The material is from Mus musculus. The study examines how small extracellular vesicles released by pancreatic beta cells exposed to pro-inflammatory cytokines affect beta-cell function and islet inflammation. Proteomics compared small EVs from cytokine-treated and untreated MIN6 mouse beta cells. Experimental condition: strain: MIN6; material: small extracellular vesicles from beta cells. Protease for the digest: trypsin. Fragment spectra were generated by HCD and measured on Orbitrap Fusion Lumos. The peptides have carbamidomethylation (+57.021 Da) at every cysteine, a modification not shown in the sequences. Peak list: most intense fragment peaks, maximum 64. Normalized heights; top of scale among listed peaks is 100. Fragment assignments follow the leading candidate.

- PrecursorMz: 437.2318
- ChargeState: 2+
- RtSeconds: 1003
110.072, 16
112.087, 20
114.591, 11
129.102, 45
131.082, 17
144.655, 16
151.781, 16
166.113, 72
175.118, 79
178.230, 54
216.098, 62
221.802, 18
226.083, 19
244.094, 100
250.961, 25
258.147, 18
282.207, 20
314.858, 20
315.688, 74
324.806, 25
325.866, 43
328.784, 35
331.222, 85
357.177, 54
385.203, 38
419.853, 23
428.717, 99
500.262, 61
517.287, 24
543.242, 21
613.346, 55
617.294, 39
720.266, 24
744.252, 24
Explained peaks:
ion	m/z
y1 +R	175.12
y2 +R	331.22
y4 +AD	517.29
y5++ +L	315.69
b2 +NE	244.09
b3 +L	357.18
b5 +AD	543.24
y4-NH3	500.26
y5-NH3	613.35
b2-H2O	226.08
a2	216.10
parent-NH3++	428.72
Imm-R-NH3	112.09
Possible peptides:
  NELADRR (85%)
  other (15%)
PTMs: none | Precursor error: +3.0 ppm | Matched intensity: 56% | From protein: Divergent protein kinase domain 2A (Dipk2a, Q3USZ8) | Organism: Mus musculus | Order not fixed by the main ion series: N1-E2, A4-D5